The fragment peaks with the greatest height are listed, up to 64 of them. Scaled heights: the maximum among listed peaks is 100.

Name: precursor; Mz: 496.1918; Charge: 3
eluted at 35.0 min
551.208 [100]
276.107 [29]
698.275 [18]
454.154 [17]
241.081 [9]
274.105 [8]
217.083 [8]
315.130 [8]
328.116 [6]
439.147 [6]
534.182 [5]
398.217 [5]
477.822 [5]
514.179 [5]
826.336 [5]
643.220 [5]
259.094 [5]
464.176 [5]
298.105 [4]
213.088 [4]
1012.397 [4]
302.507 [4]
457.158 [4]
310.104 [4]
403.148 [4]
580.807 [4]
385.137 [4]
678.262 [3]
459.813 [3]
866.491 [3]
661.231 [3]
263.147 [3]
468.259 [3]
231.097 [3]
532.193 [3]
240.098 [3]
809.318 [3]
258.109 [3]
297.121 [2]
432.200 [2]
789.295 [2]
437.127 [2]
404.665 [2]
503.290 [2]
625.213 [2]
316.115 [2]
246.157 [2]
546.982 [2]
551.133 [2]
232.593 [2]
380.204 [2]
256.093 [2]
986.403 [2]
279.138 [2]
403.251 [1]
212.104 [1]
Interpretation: EESEGEQFPGC[Cysteinyl]R 85%
Molecular formula: C58H87N17O25S2
Monoisotopic mass: 1485.5500 Da
Precursor error: +2.4 ppm
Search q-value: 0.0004
Precursor neutral mass: 1485.554 Da
What each peak is:
| m/z | ion |
|---|---|
| 217.08 | internal ES |
| 231.10 | a2 |
| 240.10 | internal EQ-H2O |
| 241.08 | b2-H2O |
| 256.09 | internal SEG-H2O |
| 258.11 | internal EQ |
| 259.09 | b2 |
| 274.11 | internal SEG |
| 276.11 | y4^2 |
| 297.12 | internal GEQ-H2O |
| 298.11 | internal EGE-H2O |
| 315.13 | internal GEQ |
| 316.12 | internal EGE |
| 328.12 | b3-H2O |
| 403.15 | internal ESEG |
| 437.13 | y3-NH3 |
| 454.15 | y3 |
| 457.16 | b4-H2O |
| 514.18 | b5-H2O |
| 532.19 | b5 |
| 534.18 | y4-NH3 |
| 551.21 | y4 |
| 643.22 | b6-H2O |
| 661.23 | b6 |
| 698.28 | y5 |
| 789.30 | b7 |
| 809.32 | y6-NH3 |
| 826.34 | y6 |
| 1012.40 | y8 |

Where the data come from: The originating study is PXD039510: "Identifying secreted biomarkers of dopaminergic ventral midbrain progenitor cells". The biological source of the sample is Homo sapiens. Experimental condition: method: label-free LC-MS/MS, Q Exactive HF-X. The protease used was trypsin. Fragmentation was carried out by HCD.